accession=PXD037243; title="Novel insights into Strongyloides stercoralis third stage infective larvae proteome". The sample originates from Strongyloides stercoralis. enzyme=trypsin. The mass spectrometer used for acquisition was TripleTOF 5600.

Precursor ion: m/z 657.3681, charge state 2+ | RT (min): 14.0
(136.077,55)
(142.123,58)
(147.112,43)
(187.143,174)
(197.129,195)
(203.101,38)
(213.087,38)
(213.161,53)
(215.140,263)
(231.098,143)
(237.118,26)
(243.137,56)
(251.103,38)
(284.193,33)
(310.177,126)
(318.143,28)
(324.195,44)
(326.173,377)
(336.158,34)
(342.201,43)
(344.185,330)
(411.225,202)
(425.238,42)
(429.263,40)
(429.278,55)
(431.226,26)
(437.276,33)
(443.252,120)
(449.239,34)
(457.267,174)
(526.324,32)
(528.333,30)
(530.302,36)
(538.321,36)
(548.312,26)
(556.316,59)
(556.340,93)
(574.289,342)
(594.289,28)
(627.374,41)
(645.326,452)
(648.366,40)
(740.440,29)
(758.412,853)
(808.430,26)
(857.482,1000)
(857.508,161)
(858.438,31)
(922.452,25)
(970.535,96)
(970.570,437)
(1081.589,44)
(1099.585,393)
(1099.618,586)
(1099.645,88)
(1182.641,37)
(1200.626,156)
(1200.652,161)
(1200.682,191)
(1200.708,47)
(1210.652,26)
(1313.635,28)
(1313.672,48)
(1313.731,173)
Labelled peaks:
857.482,y7
758.412,y6
1099.618,y9
645.326,y5
970.570,y8
326.173,b3-H2O
574.289,y4
344.185,b3
215.140,b2
411.225,y3
197.129,b2-H2O
457.267,b4
187.143,a2
1313.731,prec
1200.652,y10
231.098,internal-TE
310.177,y2
443.252,internal-TEIV
556.340,b5
243.137,internal-EI
136.077,Y immonium
213.161,internal-IV
324.195,internal-EIV-H2O
1081.589,y9-H2O
342.201,internal-EIV
147.112,y1
648.366,prec-H2O(2+)
213.087,internal-TE-H2O
203.101,internal-TE-CO
1182.641,y10-H2O
538.321,b5-H2O
449.239,internal-LAYT
336.158,internal-AYT
318.143,internal-AYT-H2O
Suggested sequence: ITEIVLAYTYK
Certainty: almost certain
Next best: nothing close
Modifications: none
Monoisotopic mass: 1312.7279 Da
Matched intensity: 78%
Bond coverage: 10 of 10
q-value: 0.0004
From protein: Fructose-bisphosphate aldolase (A0A0K0DWR6)
Position in protein: 205-215
Organism: Strongyloides stercoralis
Precursor neutral mass: 1312.722 Da